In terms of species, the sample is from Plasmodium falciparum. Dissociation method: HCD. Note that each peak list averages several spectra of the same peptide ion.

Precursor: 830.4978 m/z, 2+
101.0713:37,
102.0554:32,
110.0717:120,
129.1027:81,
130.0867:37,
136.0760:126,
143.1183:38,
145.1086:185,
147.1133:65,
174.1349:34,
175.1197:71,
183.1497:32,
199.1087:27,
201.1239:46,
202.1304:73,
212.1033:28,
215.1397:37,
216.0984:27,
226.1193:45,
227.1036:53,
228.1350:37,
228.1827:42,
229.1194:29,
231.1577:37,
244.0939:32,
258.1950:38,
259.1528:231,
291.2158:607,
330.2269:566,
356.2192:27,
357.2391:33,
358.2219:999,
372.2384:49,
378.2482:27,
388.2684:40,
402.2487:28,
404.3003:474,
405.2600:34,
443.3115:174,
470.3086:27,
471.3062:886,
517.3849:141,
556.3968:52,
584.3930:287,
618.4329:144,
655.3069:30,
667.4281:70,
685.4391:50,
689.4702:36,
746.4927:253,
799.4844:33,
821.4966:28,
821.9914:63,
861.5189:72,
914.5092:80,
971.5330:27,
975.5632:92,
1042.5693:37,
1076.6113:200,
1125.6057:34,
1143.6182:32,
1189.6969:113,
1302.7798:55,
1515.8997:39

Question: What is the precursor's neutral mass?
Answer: 1658.981 Da, i.e. (m/z − 1.00728) × 2.

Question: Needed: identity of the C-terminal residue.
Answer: Lysine, written K.

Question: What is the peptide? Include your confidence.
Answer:
- [+144.1021]-GGVIITNDGATILK[+144.1021] (very strong, 99%)

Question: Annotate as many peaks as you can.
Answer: 358.22 b3, 471.31 b4, 291.22 y1, 330.23 a3, 404.30 y2, 584.39 b5, 746.49 y6, 259.15 b2, 1076.61 y9, 145.11 whole tag, 443.31 a4, 618.43 y4, 517.38 y3, 1189.70 y10, 975.56 y8, 914.51 b8, 202.13 b1, 861.52 y7, 667.43 b6-H2O, 821.99 precursor-NH3++, 1302.78 y11, 556.40 a5, 685.44 b6, 231.16 a2, 215.14 int(IT), 1042.57 b10, 689.47 y5, 1125.61 b11-H2O, 174.13 a1, 799.48 b7, 1143.62 b11, 244.09 int(DGA), 821.50 precursor-H2O++, 216.10 int(TN), 971.53 b9

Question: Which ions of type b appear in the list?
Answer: b1, b2, b3, b4, b5, b6, b7, b8, b9, b10 and b11.

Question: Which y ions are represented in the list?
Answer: y1, y2, y3, y4, y5, y6, y7, y8, y9, y10 and y11.

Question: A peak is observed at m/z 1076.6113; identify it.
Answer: Peak at m/z 1076.6113, assigned y9: the last 9 residues (TNDGATILK), charge 1+.